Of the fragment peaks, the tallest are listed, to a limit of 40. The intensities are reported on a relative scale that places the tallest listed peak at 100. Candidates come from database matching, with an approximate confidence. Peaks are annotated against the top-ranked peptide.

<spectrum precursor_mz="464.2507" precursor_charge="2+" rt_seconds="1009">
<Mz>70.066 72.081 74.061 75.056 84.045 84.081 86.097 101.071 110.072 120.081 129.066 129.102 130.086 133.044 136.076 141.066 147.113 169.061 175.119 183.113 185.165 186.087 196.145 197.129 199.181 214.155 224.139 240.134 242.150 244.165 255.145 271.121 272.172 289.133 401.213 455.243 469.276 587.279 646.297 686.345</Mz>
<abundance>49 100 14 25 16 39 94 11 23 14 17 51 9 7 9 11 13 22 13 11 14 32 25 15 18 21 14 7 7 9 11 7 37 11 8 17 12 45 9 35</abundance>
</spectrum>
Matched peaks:
y1 +R: 175.119
y2 +P: 272.172
y3 +E: 401.213
y5 +GE: 587.279
y6 +V: 686.345
b2 +QL: 242.150
y2-NH3: 255.145
b2-H2O: 224.139
a1: 101.071
a2: 214.155
prec-H2O^2: 455.243
imm P: 70.066
imm V: 72.081
imm E-H2O: 84.045
imm L/I: 86.097
Plausible peptides:
  QLVGEEPR	99%
Modified residues: none; Formula: C39H66N12O14; Monoisotopic mass: 926.4821 Da; Share of listed intensity explained: 53%; Cleavages seen: 5 of 7; Protein's organism: Anaerostipes caccae; Precursor neutral mass: 926.487 Da; Order not shown by the fragments: Q1-L2, G4-E5

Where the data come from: Organisms in this study: Anaerostipes caccae and Pseudoramibacter alactolyticus. The digest was prepared with trypsin. The spectra come from Q Exactive, and fragmentation was by HCD.